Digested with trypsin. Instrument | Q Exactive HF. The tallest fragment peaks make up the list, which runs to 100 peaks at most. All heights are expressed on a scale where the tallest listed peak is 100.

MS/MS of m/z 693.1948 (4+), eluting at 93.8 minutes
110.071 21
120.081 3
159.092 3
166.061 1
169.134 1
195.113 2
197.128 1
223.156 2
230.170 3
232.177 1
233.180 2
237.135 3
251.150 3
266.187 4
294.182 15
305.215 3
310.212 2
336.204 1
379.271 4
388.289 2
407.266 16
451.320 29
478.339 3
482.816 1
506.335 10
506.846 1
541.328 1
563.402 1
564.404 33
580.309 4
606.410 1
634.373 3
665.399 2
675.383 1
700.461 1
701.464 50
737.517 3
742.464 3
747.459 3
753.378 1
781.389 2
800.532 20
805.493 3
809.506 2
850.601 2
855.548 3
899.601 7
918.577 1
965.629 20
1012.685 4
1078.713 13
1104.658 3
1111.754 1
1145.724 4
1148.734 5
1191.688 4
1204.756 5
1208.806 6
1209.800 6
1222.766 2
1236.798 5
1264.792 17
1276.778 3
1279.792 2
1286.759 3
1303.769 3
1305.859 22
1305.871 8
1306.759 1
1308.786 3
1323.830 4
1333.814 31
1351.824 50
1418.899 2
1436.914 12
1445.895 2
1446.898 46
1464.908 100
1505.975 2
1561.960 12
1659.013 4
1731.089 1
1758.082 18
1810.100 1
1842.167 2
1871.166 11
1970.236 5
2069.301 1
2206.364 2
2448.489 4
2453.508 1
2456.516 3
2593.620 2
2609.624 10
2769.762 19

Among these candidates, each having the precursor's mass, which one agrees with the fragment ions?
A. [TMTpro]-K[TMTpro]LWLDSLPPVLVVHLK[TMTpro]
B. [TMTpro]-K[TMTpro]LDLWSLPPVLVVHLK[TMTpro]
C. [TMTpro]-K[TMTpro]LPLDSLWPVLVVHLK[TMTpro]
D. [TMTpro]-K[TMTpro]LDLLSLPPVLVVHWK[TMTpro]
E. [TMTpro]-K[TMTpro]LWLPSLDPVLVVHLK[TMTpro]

Answer: B
Series b and y, matched ions: 23 for A, 25 for B, 18 for C, 6 for D and 20 for E.

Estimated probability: 99%
Labelled peaks: [(110.071, "imm. H"), (159.092, "imm. W"), (169.134, "int. PV-CO"), (195.113, "int. PP"), (197.128, "int. PV"), (223.156, "int. HL-CO"), (237.135, "int. VH"), (251.150, "int. HL"), (294.182, "int. PPV"), (305.215, "cleaved tag"), (310.212, "int. PVL"), (336.204, "int. VVH"), (407.266, "int. LPPV"), (451.320, "y1"), (506.335, "int. PPVLV"), (506.846, "y6^2"), (564.404, "y2"), (701.464, "y3"), (737.517, "b1"), (800.532, "y4"), (850.601, "b2"), (899.601, "y5"), (965.629, "b3"), (1012.685, "y6"), (1078.713, "b4"), (1111.754, "y7"), (1208.806, "y8"), (1209.800, "y8 iso1"), (1236.798, "a5"), (1264.792, "b5"), (1305.859, "y9"), (1323.830, "a6"), (1333.814, "b6-H2O"), (1351.824, "b6"), (1436.914, "a7"), (1446.898, "b7-H2O"), (1464.908, "b7"), (1505.975, "y11"), (1561.960, "b8"), (1659.013, "b9"), (1758.082, "b10"), (1871.166, "b11"), (1970.236, "b12"), (2069.301, "b13"), (2206.364, "b14"), (2769.762, "precursor")]